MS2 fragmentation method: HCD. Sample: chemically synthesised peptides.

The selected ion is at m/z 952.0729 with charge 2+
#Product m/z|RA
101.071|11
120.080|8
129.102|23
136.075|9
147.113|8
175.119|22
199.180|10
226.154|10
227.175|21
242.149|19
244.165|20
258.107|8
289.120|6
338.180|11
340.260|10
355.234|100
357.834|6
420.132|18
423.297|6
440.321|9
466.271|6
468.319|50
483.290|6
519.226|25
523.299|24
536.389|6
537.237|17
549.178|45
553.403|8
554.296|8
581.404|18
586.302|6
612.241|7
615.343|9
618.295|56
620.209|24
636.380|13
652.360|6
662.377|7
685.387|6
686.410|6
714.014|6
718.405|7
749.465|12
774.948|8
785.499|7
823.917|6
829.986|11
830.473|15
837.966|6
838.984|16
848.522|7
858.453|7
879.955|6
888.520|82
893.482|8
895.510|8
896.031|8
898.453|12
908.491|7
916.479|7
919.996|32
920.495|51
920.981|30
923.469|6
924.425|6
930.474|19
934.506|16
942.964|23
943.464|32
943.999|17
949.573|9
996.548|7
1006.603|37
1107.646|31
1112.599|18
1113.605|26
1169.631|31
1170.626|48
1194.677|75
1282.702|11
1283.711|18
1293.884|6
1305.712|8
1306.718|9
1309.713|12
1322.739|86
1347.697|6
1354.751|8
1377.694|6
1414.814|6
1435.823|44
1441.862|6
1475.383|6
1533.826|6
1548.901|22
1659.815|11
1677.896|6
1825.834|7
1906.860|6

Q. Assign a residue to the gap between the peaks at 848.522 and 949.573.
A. Gap 101.051: threonine (T), residue mass 101.048.

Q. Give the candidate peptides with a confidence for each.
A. ILQLLQSTGTVILGKYR
Probability: 99%

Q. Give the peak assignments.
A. 175.119 (y1+), 338.180 (y2+), 466.271 (y3+), 523.299 (y4+), 636.380 (y5+), 749.465 (y6+), 848.522 (y7+), 949.573 (y8+), 1006.603 (y9+), 1107.646 (y10+), 1194.677 (y11+), 1322.739 (y12+), 1435.823 (y13+), 718.405 (y13++), 1548.901 (y14+), 774.948 (y14++), 838.984 (y15++), 227.175 (b2+), 355.234 (b3+), 468.319 (b4+), 581.404 (b5+), 1305.712 (y12-NH3+), 829.986 (y15-H2O++), 830.473 (y15-NH3++), 199.180 (a2+), 440.321 (a4+), 553.403 (a5+), 483.290 (int(QLLQ)), 101.071 (imm Q), 136.075 (imm Y), 1306.718 (y12-NH3+ isotope)

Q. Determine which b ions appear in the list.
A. b2, b3, b4 and b5.

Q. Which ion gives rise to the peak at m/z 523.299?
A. The signal at m/z 523.299 corresponds to y4+, namely the last 4 residues (GKYR), charge 1+.

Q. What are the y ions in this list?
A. y1, y2, y3, y4, y5, y6, y7, y8, y9, y10, y11, y12, y13, y14 and y15.